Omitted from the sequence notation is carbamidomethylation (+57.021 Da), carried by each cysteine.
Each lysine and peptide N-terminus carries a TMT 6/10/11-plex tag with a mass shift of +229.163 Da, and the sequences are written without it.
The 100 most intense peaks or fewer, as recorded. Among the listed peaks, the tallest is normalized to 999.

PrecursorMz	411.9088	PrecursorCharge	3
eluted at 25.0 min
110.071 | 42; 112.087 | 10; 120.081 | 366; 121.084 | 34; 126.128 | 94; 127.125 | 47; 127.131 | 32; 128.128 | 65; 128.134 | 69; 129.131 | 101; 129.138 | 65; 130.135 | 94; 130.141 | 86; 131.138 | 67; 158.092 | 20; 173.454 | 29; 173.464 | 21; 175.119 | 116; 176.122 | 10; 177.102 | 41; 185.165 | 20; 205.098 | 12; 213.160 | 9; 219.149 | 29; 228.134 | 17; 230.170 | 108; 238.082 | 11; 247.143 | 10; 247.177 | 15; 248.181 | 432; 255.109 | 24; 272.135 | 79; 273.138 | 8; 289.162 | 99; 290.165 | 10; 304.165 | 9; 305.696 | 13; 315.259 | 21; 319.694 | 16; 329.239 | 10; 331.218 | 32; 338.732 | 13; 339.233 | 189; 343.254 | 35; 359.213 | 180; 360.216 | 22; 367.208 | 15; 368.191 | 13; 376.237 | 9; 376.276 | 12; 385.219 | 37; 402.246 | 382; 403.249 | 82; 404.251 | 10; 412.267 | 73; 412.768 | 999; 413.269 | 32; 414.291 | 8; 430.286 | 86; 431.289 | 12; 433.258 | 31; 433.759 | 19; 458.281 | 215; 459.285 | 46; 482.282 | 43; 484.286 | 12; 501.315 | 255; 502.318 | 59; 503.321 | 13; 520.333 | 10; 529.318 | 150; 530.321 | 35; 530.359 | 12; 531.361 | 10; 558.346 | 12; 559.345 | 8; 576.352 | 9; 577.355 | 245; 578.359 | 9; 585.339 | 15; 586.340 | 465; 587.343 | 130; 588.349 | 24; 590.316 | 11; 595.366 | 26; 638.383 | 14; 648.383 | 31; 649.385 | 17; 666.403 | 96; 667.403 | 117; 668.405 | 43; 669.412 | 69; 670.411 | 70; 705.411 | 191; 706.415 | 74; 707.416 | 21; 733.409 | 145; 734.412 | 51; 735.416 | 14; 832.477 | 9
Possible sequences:
1. EVAGFVLNR [firm]
Modified residues: only the fixed ones
Formula: C53[13C]4H93N14[15N]O15
Calculated monoisotopic mass: 1232.7080 Da
Error: -2.8 ppm
Matched intensity: 61%
Order taken from the database: none
Marked peaks:
m/z 175.119: y(1)
m/z 289.162: y(2)
m/z 402.246: y(3)
m/z 501.315: y(4)
m/z 648.383: y(5)
m/z 705.411: y(6)
m/z 359.213: b(1)
m/z 458.281: b(2)
m/z 529.318: b(3)
m/z 586.340: b(4)
m/z 733.409: b(5)
m/z 832.477: b(6)
m/z 158.092: y(1)-NH3
m/z 272.135: y(2)-NH3
m/z 385.219: y(3)-NH3
m/z 484.286: y(4)-NH3
m/z 331.218: a(1)
m/z 430.286: a(2)
m/z 558.346: a(4)
m/z 177.102: int(GF-CO)
m/z 185.165: int(VL-CO)
m/z 205.098: int(GF)
m/z 213.160: int(VL)
m/z 219.149: int(FV-CO)
m/z 228.134: int(LN)
m/z 247.143: int(FV)
m/z 304.165: int(GFV)
m/z 112.087: imm(R-NH3)
m/z 120.081: imm(F)
m/z 230.170: tag ion
m/z 126.128: tag reporter
m/z 127.125: tag reporter
m/z 127.131: tag reporter
m/z 128.128: tag reporter
m/z 128.134: tag reporter
m/z 129.131: tag reporter
m/z 129.138: tag reporter
m/z 130.135: tag reporter
m/z 130.141: tag reporter
m/z 131.138: tag reporter
m/z 121.084: imm(F) 13C
m/z 176.122: y(1) 13C
m/z 273.138: y(2)-NH3 13C
m/z 290.165: y(2) 13C
m/z 360.216: b(1) 13C
m/z 403.249: y(3) 13C
m/z 404.251: y(3) 13C2
m/z 431.289: a(2) 13C
m/z 459.285: b(2) 13C
m/z 502.318: y(4) 13C
m/z 503.321: y(4) 13C2
m/z 530.321: b(3) 13C
m/z 559.345: a(4) 13C
m/z 587.343: b(4) 13C
m/z 588.349: b(4) 13C2
m/z 649.385: y(5) 13C
m/z 706.415: y(6) 13C
m/z 707.416: y(6) 13C2
m/z 734.412: b(5) 13C
m/z 735.416: b(5) 13C2

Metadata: Sample species: Homo sapiens. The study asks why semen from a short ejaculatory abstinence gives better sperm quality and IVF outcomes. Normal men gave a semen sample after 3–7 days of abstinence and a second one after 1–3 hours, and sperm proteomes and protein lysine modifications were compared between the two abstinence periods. Cleavage enzyme: trypsin. Data were collected with HCD fragmentation on Orbitrap Fusion.